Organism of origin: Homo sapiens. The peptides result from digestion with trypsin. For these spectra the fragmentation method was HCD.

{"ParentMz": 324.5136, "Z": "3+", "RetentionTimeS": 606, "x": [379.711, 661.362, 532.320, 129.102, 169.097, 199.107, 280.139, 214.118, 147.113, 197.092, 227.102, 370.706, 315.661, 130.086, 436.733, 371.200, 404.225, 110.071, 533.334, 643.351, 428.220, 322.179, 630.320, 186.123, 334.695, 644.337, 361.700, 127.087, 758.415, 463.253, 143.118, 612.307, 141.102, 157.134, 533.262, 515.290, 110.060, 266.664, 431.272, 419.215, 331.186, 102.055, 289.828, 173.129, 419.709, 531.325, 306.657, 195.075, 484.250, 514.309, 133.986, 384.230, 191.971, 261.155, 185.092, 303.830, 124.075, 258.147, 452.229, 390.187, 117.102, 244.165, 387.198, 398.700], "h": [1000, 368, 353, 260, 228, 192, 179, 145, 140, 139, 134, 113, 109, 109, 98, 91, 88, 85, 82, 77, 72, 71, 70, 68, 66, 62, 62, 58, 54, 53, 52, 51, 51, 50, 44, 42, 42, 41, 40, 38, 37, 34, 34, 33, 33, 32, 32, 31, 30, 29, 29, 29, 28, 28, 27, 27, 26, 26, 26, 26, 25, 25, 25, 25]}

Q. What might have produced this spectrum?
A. {"VNPETRQK": "firm"}

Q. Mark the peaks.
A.
102.055: Imm-E
129.102: y1-H2O
130.086: y1-NH3
147.113: y1
186.123: a2
197.092: b2-NH3
199.107: int PE-CO
214.118: b2
227.102: int PE
258.147: y2-NH3
266.664: y4²⁺
322.179: y5-H2O²⁺
331.186: y5²⁺
370.706: y6-H2O²⁺
371.200: y6-NH3²⁺
379.711: y6²⁺
387.198: int ETR
428.220: y7-NH3²⁺
431.272: y3
436.733: y7²⁺
484.250: int PETR
514.309: y4-H2O
515.290: y4-NH3
532.320: y4
612.307: int PETRQ
643.351: y5-H2O
644.337: y5-NH3
661.362: y5
758.415: y6

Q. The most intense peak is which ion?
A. The peak at m/z 379.711 is the ion y6²⁺, which here means the last 6 residues (PETRQK), charge 2+.

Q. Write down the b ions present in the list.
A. b2.